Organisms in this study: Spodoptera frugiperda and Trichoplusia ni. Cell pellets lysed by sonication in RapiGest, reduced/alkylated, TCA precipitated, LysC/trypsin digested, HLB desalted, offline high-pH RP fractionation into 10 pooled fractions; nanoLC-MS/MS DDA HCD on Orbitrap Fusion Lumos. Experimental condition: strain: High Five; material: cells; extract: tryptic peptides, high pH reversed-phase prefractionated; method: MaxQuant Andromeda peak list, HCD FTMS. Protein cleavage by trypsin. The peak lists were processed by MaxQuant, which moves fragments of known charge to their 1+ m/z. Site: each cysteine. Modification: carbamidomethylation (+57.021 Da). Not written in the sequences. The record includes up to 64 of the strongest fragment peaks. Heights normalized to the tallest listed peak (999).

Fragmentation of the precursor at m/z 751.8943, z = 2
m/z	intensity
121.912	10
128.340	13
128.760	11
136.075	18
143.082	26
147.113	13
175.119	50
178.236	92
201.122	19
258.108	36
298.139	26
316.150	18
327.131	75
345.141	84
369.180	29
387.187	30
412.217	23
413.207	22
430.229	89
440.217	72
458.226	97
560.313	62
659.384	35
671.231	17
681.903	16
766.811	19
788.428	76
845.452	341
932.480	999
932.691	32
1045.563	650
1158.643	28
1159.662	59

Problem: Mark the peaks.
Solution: 175.119 is y1 | 560.313 is y5 | 659.384 is y6 | 788.428 is y7 | 845.452 is y8 | 932.480 is y9 | 1045.563 is y10 | 1158.643 is y11 | 143.082 is b2 | 258.108 is b3 | 345.141 is b4 | 458.226 is b5 | 327.131 is b4-H2O | 440.217 is b5-H2O | 430.229 is a5 | 201.122 is internal SL | 298.139 is internal DSL-H2O | 316.150 is internal DSL | 387.187 is internal ADSL

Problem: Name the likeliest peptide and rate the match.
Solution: AADSLISGEVSQAVR
Estimated probability: 0.99

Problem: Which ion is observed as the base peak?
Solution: Assignment for m/z 932.480: y9, i.e. the last 9 residues (SGEVSQAVR), charge 1+.

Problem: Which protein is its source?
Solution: Tubulin-specific chaperone D (LOC113500838, A0A7E5WAT0, Trichoplusia ni), residues 637 to 651.

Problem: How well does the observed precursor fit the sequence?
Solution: Theory gives m/z 751.8941; the error is then +0.3 ppm.

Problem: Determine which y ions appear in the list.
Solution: y1, y5, y6, y7, y8, y9, y10 and y11.